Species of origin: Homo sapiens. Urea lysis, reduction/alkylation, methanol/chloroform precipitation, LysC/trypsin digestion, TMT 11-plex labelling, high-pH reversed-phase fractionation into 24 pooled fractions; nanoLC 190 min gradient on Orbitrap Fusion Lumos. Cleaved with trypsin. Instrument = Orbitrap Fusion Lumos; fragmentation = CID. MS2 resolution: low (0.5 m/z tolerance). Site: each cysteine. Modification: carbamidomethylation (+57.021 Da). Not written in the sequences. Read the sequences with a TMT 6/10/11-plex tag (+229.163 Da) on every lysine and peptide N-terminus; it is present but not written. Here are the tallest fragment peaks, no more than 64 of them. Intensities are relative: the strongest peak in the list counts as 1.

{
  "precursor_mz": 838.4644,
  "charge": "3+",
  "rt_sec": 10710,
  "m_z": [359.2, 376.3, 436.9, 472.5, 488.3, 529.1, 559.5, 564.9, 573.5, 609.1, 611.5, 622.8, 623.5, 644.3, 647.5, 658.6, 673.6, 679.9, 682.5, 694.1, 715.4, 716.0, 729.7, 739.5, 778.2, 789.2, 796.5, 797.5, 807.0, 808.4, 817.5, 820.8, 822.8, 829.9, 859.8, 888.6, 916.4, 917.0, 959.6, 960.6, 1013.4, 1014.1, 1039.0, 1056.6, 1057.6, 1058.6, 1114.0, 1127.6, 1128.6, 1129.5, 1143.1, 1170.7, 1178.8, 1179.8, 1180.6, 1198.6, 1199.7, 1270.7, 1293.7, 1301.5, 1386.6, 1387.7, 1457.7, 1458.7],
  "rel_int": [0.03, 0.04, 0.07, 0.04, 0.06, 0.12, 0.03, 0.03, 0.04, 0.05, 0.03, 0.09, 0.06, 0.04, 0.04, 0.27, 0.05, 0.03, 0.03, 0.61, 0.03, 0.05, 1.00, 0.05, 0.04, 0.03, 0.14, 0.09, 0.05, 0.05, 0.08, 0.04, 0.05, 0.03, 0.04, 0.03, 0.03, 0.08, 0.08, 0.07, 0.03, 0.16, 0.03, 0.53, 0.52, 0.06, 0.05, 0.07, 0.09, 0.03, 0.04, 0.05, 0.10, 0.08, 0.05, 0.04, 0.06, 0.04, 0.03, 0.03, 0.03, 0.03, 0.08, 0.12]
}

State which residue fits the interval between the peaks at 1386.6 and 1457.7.
Peak-to-peak difference 71.1; matches alanine (A), residue mass 71.0.

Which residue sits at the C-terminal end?
Arginine (R).

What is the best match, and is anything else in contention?
EELRDCLVAAAPYGGPIALLR [0.99]

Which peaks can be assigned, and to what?
729.7 b11++
694.1 b10++
1056.6 y10
658.6 b9++
796.5 y8
529.1 y10++
1128.6 b7-NH3
797.5 y8 iso1
622.8 b8++
1457.7 b11
959.6 y9
488.3 b2
1198.6 y12
359.2 b1
1129.5 b7-NH3 iso1
916.4 b15++
1386.6 b10
682.5 y6

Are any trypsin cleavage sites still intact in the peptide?
Missed cleavage count: 1; located after R4.